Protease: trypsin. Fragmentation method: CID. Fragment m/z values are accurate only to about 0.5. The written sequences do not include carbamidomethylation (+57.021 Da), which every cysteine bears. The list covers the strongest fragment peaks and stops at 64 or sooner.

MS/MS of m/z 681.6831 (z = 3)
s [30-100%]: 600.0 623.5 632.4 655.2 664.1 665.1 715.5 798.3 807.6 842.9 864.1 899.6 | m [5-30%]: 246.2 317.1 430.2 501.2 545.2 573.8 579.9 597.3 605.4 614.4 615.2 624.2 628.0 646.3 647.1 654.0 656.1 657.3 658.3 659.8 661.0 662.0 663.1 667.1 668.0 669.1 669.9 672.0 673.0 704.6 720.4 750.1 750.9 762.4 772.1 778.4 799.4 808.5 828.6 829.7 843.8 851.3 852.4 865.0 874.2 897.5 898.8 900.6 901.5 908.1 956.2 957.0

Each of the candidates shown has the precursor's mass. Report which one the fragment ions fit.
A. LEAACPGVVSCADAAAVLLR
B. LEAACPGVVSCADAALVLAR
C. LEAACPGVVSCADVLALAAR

The answer is C. Count the b and y ions that match: 12 for A, 13 for B and 16 for C.

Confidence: firm
Peak annotations: 246.2 -> y2, 317.1 -> y3, 430.2 -> y4, 501.2 -> y5, 545.2 -> b5, 573.8 -> y11^2, 597.3 -> y6-NH3, 614.4 -> y6, 623.5 -> y12^2, 624.2 -> b6-H2O, 715.5 -> b14^2, 750.1 -> y15^2, 798.3 -> b8, 799.4 -> b8 13C, 807.6 -> b16^2, 864.1 -> b17^2, 897.5 -> b9, 899.6 -> b18^2 or y9